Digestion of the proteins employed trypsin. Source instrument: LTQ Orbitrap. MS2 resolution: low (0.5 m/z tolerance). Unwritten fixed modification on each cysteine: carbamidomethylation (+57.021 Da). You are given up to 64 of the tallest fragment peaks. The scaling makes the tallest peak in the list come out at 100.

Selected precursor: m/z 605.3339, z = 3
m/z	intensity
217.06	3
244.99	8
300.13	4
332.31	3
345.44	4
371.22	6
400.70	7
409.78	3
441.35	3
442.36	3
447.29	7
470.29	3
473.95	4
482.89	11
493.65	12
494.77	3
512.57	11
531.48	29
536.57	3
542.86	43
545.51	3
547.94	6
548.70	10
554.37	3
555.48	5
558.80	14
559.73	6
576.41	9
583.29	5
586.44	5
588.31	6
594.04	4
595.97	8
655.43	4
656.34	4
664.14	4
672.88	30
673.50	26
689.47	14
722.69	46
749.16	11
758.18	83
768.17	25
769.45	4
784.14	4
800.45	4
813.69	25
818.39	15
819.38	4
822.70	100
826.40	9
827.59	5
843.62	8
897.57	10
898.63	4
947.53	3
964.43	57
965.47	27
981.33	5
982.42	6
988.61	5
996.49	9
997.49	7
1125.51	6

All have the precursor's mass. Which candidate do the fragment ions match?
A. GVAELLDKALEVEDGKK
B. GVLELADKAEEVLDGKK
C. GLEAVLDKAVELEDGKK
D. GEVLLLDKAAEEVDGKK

Which one? C, GLEAVLDKAVELEDGKK. Tally of matched b and y ions: 11 for A, 9 for B, 22 for C and 5 for D.

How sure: firm, 99%
Fragment annotation: y15(2+) = 822.70; y14(2+) = 758.18; y13(2+) = 722.69; y15-H2O(3+) = 542.86; y12(2+) = 672.88; y15-H2O(2+) = 813.69; y7 = 818.39; y10(2+) = 558.80; y6 = 689.47; y14-H2O(2+) = 749.16; b9 = 897.57; y15(3+) = 548.70; b10 = 996.49; b8 = 826.40; y5 = 576.41; y4 = 447.29; b10 iso1 = 997.49; b11 = 1125.51; b4 = 371.22; y9 = 988.61; b6 = 583.29; b8 iso1 = 827.59; y7-H2O = 800.45; b9 iso1 = 898.63; y7 iso1 = 819.38; b3 = 300.13; b5 = 470.29; y3 = 332.31; y7(2+) = 409.78